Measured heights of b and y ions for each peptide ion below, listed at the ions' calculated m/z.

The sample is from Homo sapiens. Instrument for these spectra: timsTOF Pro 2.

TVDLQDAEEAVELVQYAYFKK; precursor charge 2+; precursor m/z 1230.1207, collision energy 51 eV
1. 557.293 (100) [b5]
2. 819.440 (58) [y6]
3. 1046.567 (51) [y8]
4. 947.499 (35) [y7]
5. 872.400 (26) [b8]
6. 1587.842 (13) [y13]
7. 1171.548 (12) [b11]
8. 1458.799 (12) [y12]

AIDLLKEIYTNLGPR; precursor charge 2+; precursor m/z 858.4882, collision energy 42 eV
1. 820.431 (100) [y7]
2. 1062.558 (79) [y9]
3. 413.239 (73) [b4]
4. 300.155 (68) [b3]
5. 329.193 (62) [y3]
6. 556.320 (53) [y5]
7. 1416.821 (53) [y12]
8. 783.461 (48) [b7]
9. 657.368 (47) [y6]
10. 272.172 (43) [y2]
11. 933.515 (41) [y8]
12. 1190.653 (41) [y10]
13. 526.324 (38) [b5]
14. 896.545 (31) [b8]
15. 1387.783 (24) [b12]
16. 442.277 (21) [y4]
17. 654.419 (21) [b6]
18. 1160.656 (9) [b10]
19. 1303.737 (9) [y11]

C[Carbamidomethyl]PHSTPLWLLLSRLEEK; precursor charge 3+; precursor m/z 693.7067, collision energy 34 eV
1. 793.366 (100) [b7]
2. 703.368 (97) [b12(2+)]
3. 748.945 (92) [y12(2+)]
4. 276.155 (55) [y2]
5. 979.445 (52) [b8]
6. 799.469 (47) [y13(2+)]
7. 987.583 (43) [y8]
8. 1092.530 (40) [b9]

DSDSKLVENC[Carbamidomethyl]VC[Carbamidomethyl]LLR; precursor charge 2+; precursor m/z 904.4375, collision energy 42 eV
1. 405.125 (100) [b4]
2. 934.460 (84) [y7]
3. 533.220 (73) [b5]
4. 646.304 (62) [b6]
5. 561.318 (59) [y4]
6. 745.373 (47) [b7]
7. 820.417 (43) [y6]
8. 401.287 (38) [y3]
9. 1275.655 (36) [y10]
10. 288.203 (35) [y2]
11. 660.386 (25) [y5]
12. 1162.571 (25) [y9]
13. 318.093 (22) [b3]
14. 1063.502 (22) [y8]
15. 874.415 (20) [b8]
16. 1403.750 (10) [y11]

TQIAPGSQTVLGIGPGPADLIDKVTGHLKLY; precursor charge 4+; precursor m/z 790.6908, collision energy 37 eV
1. 1032.578 (100) [y20(2+)]
2. 343.198 (87) [b3]
3. 919.015 (87) [y17(2+)]
4. 947.525 (79) [y18(2+)]
5. 414.235 (76) [b4]
6. 1096.600 (76) [b11]
7. 655.341 (73) [b7]
8. 465.774 (72) [y8(2+)]
9. 783.400 (70) [b8]
10. 230.114 (63) [b2]
11. 1089.120 (60) [y21(2+)]
12. 536.344 (56) [y4]
13. 1004.067 (56) [y19(2+)]
14. 1153.621 (55) [b12]
15. 930.541 (46) [y8]
16. 1058.636 (46) [y9]
17. 841.977 (45) [y15(2+)]
18. 423.260 (44) [y3]
19. 870.488 (37) [y16(2+)]
20. 1173.663 (37) [y10]
21. 1325.234 (34) [y26(2+)]
22. 337.205 (33) [y5(2+)]
23. 983.516 (33) [b10]
24. 511.287 (31) [b5]
25. 730.425 (29) [y6]
26. 831.472 (13) [y7]
27. 1574.854 (13) [b17]
28. 884.447 (12) [b9]
29. 1399.831 (12) [y12]
30. 529.821 (11) [y9(2+)]

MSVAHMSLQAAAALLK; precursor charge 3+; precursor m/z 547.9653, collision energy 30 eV
1. 744.317 (100) [b7]
2. 586.392 (98) [y6]
3. 657.285 (96) [b6]
4. 373.281 (60) [y3]
5. 898.572 (60) [y9]
6. 1116.645 (51) [y11]
7. 526.244 (45) [b5]
8. 785.488 (39) [y8]
9. 493.233 (38) [b9(2+)]
10. 657.429 (38) [y7]
11. 985.459 (30) [b9]
12. 515.355 (24) [y5]
13. 444.318 (16) [y4]

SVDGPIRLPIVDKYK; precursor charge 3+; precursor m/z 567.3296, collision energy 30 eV
1. 699.927 (100) [y12(2+)]
2. 431.755 (58) [y7(2+)]
3. 438.271 (56) [y3]
4. 652.366 (49) [y5]
5. 468.269 (45) [b9(2+)]
6. 862.503 (45) [y7]
7. 302.135 (39) [b3]
8. 757.440 (36) [y13(2+)]
9. 725.394 (24) [b7]
10. 310.176 (21) [y2]
11. 566.348 (17) [y9(2+)]
12. 553.298 (13) [y4]
13. 1262.710 (9) [b12]

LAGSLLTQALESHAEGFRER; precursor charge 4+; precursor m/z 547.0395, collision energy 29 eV
1. 665.829 (100) [y11(2+)]
2. 815.900 (63) [y14(2+)]
3. 864.432 (60) [y7]
4. 765.376 (59) [y13(2+)]
5. 304.162 (47) [y2]
6. 432.720 (47) [y7(2+)]
7. 501.249 (47) [y8(2+)]
8. 863.444 (44) [b17(2+)]
9. 972.500 (42) [y17(2+)]
10. 793.395 (40) [y6]
11. 555.350 (37) [b6]
12. 701.347 (30) [y12(2+)]
13. 664.353 (27) [y5]
14. 872.442 (27) [y15(2+)]
15. 544.765 (25) [y9(2+)]
16. 656.398 (24) [b7]
17. 442.266 (21) [b5]
18. 1001.011 (20) [y18(2+)]
19. 1088.523 (20) [y9]
20. 332.680 (18) [y5(2+)]
21. 928.984 (18) [y16(2+)]
22. 1001.491 (18) [y8]
23. 609.286 (9) [y10(2+)]
24. 784.456 (8) [b8]

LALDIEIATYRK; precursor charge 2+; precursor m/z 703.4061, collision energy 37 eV
1. 1221.684 (100) [y10]
2. 567.325 (88) [y4]
3. 413.239 (84) [b4]
4. 880.489 (78) [y7]
5. 993.573 (74) [y8]
6. 466.277 (50) [y3]
7. 638.362 (47) [y5]
8. 303.214 (35) [y2]
9. 298.213 (26) [b3]
10. 1108.600 (23) [y9]
11. 751.446 (22) [y6]
12. 1292.721 (20) [y11]
13. 655.366 (8) [b6]

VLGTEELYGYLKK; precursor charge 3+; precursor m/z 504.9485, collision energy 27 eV
1. 608.377 (100) [y5]
2. 707.385 (97) [y12(2+)]
3. 571.808 (93) [y9(2+)]
4. 884.524 (77) [y7]
5. 1013.567 (77) [y8]
6. 507.287 (76) [y8(2+)]
7. 386.224 (74) [y6(2+)]
8. 270.181 (69) [b3]
9. 500.271 (69) [b5]
10. 629.314 (64) [b6]
11. 771.440 (54) [y6]
12. 275.208 (46) [y2]
13. 1243.657 (40) [y10]
14. 650.843 (37) [y11(2+)]
15. 388.292 (33) [y3]
16. 304.692 (31) [y5(2+)]
17. 1142.609 (31) [y9]
18. 371.229 (16) [b4]
19. 551.355 (14) [y4]

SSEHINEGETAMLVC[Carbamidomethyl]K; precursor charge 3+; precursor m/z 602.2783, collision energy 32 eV
1. 650.336 (100) [y5]
2. 668.300 (92) [b6]
3. 554.257 (78) [b5]
4. 406.212 (77) [y3]
5. 307.143 (69) [y2]
6. 797.342 (62) [b7]
7. 822.421 (60) [y7]
8. 519.296 (52) [y4]
9. 951.464 (52) [y8]
10. 304.114 (48) [b3]
11. 569.268 (46) [y10(2+)]
12. 441.173 (41) [b4]
13. 1008.485 (36) [y9]
14. 1155.491 (30) [b11]
15. 721.374 (29) [y6]
16. 854.364 (24) [b8]
17. 492.207 (23) [b9(2+)]
18. 542.731 (23) [b10(2+)]
19. 1084.454 (23) [b10]
20. 1399.616 (23) [b13]
21. 983.406 (11) [b9]
22. 1137.528 (10) [y10]

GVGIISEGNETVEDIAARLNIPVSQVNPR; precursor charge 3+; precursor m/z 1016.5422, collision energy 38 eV
1. 896.495 (100) [y8]
2. 1009.579 (80) [y9]
3. 1196.633 (68) [y22(2+)]
4. 656.361 (63) [b7]
5. 1304.670 (57) [y24(2+)]
6. 946.521 (48) [y17(2+)]
7. 1168.122 (46) [y21(2+)]
8. 527.319 (33) [b6]
9. 440.287 (32) [b5]
10. 1361.212 (25) [y25(2+)]
11. 1076.566 (14) [b21(2+)]
12. 327.203 (13) [b4]
13. 1057.516 (13) [b11]

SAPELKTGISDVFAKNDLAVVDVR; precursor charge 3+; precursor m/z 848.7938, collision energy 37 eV
1. 274.187 (100) [y2]
2. 658.388 (60) [y6]
3. 498.256 (46) [b5]
4. 488.283 (40) [y4]
5. 1000.542 (39) [y9]
6. 1136.097 (36) [b22(2+)]
7. 385.172 (35) [b4]
8. 626.351 (35) [b6]
9. 979.515 (33) [b19(2+)]
10. 723.409 (32) [y13(2+)]
11. 673.875 (31) [y12(2+)]
12. 389.214 (30) [y3]
13. 600.341 (29) [y11(2+)]
14. 1078.583 (29) [b21(2+)]
15. 784.420 (28) [b8]
16. 771.472 (28) [y7]
17. 824.439 (28) [y15(2+)]
18. 886.499 (27) [y8]
19. 550.285 (27) [b11(2+)]
20. 829.941 (26) [b16(2+)]
21. 1024.063 (25) [y19(2+)]
22. 1145.126 (23) [y21(2+)]
23. 960.015 (21) [y18(2+)]
24. 887.455 (21) [b17(2+)]
25. 587.351 (20) [y5]
26. 880.981 (20) [y16(2+)]
27. 1128.637 (20) [y10]
28. 673.354 (19) [b13(2+)]
29. 727.398 (19) [b7]
30. 1099.563 (18) [b11]
31. 256.129 (18) [b3]
32. 1544.832 (15) [b15]
33. 599.819 (14) [b12(2+)]
34. 564.822 (14) [y10(2+)]
35. 1080.605 (11) [y20(2+)]
36. 897.504 (10) [b9]
37. 1198.631 (10) [b12]
38. 1199.674 (10) [y11]
39. 1193.652 (10) [y22(2+)]
40. 1345.700 (10) [b13]
41. 780.923 (7) [y14(2+)]
42. 984.536 (7) [b10]
43. 909.491 (5) [y17(2+)]
44. 1346.743 (5) [y12]
45. 708.872 (5) [b14(2+)]
46. 1416.737 (5) [b14]

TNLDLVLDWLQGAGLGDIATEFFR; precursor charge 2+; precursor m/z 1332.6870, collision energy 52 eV
1. 699.346 (100) [y5]
2. 1055.516 (74) [y9]
3. 656.361 (44) [b6]
4. 884.472 (37) [b8]
5. 1296.658 (23) [y12]
6. 557.293 (16) [b5]